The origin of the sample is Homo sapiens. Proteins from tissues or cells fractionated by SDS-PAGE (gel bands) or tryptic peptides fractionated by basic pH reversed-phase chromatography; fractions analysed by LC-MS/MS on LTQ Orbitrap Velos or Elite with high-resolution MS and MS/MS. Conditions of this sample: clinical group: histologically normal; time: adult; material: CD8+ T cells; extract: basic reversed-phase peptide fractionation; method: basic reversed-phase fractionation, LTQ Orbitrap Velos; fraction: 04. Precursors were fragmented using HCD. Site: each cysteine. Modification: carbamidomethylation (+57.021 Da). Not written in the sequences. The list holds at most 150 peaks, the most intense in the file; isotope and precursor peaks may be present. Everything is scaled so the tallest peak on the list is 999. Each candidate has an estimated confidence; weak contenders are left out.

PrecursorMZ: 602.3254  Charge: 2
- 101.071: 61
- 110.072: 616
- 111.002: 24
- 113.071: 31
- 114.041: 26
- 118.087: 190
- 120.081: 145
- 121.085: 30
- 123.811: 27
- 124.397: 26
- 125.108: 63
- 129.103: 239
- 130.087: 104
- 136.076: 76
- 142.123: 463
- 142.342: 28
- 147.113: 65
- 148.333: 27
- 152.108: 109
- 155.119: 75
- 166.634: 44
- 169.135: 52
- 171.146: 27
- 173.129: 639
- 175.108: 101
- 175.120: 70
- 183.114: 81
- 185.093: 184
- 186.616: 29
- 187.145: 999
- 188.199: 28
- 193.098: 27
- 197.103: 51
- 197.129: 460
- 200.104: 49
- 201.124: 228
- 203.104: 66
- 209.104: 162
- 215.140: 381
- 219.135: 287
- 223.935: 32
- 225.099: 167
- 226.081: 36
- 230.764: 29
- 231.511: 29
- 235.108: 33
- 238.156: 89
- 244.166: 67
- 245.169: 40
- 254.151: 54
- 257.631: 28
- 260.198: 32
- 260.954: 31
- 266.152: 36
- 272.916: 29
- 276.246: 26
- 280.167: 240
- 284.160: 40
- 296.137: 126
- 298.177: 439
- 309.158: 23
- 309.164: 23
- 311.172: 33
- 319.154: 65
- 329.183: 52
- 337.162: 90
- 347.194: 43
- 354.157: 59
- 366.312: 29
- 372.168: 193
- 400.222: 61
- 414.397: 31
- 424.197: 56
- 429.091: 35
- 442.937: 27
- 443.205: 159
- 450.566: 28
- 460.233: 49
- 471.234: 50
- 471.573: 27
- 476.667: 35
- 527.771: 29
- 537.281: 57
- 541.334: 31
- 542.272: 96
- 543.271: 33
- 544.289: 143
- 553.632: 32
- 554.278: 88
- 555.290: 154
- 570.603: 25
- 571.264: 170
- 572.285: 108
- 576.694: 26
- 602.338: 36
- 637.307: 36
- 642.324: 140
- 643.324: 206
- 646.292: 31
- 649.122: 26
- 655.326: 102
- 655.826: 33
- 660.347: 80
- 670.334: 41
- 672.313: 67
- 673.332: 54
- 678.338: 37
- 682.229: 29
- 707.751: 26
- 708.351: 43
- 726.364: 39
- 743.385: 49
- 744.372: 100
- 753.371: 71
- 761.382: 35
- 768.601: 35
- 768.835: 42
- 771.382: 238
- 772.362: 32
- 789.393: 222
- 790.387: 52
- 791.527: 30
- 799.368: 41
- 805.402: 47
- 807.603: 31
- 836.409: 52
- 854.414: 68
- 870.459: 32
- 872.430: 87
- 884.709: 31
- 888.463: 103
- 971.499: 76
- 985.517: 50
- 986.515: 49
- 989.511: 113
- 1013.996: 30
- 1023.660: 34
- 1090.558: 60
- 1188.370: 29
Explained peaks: 118.087 y1+, 219.135 y2+, 347.194 y3+, 555.290 y5+, 642.324 y6+, 789.393 y7+, 888.463 y8+, 989.511 y9+, 1090.558 y10+, 215.140 b2+, 985.517 b9+, 201.124 y2-H2O+, 329.183 y3-H2O+, 400.222 y4-H2O+, 537.281 y5-H2O+, 771.382 y7-H2O+, 772.362 y7-NH3+, 870.459 y8-H2O+, 971.499 y9-H2O+, 197.129 b2-H2O+, 298.177 b3-H2O+, 187.145 a2+, 175.108 int TT-CO, 185.093 int TT-H2O, 197.103 int SH-CO, 200.104 int AQ, 203.104 int TT, 209.104 int HA, 225.099 int SH, 235.108 int FS, 296.137 int SHA, 337.162 int HAQ, 354.157 int FSH-H2O, 372.168 int FSH, 424.197 int SHAQ, 443.205 int FSHA, 471.234 int VFSH, 101.071 imm(Q), 110.072 imm(H), 120.081 imm(F), 121.085 imm(F) isotope, 986.515 b9+ isotope
Best candidate: ITTVFSHAQTV
ID confidence: 0.99
Monoisotopic mass: 1202.6295 Da
Precursor mass error: +5.6 ppm
Bonds covered: 9 of 10
Precursor neutral mass: 1202.636 Da